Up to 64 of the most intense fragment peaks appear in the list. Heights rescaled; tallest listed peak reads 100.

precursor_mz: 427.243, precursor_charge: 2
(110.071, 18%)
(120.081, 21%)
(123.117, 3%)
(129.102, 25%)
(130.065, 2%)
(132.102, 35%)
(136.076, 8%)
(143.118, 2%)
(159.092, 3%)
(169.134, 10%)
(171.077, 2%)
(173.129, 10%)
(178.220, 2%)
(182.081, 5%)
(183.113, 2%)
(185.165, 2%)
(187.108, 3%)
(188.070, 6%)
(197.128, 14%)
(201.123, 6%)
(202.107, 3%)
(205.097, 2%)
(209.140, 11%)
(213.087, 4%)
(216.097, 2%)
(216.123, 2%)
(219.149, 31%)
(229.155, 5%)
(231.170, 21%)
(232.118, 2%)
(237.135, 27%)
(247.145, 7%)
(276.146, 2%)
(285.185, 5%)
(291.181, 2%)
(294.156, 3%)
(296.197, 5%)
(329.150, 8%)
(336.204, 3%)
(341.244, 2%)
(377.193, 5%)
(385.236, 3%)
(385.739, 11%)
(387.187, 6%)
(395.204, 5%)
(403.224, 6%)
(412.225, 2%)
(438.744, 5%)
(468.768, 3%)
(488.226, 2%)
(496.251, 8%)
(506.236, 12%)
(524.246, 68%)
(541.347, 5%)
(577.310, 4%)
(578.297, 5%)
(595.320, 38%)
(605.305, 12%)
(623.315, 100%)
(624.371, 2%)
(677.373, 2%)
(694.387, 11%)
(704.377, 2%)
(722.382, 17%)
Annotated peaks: 132.102 y1 | 231.170 y2 | 237.135 b2 | 294.156 b3 | 395.204 b4 | 524.246 b5 | 623.315 b6 | 722.382 b7 | 276.146 b3-H2O | 377.193 b4-H2O | 506.236 b5-H2O | 605.305 b6-H2O | 704.377 b7-H2O | 209.140 a2 | 496.251 a5 | 595.320 a6 | 694.387 a7 | 387.187 int. VGTE | 110.071 imm(H)
First choice: HVGTEVVL
Match confidence: almost certain
PTMs: none | Formula: C38H64N10O12 | Backbone bonds with an ion: 6 of 7 | Protein match: Ferric-chelate reductase 1 (FRRS1, Q6ZNA5) | Location: 524-531 | Protein's organism: Homo sapiens | Order taken from the database: H1-V2

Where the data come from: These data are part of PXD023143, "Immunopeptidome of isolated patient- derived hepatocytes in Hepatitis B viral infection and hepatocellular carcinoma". This sample is of Homo sapiens origin. The sample: extract: HLA-I bound peptides (immunoprecipitation). Protease treatment was omitted before the peptides were measured. Acquisition: HCD on Orbitrap Fusion Lumos.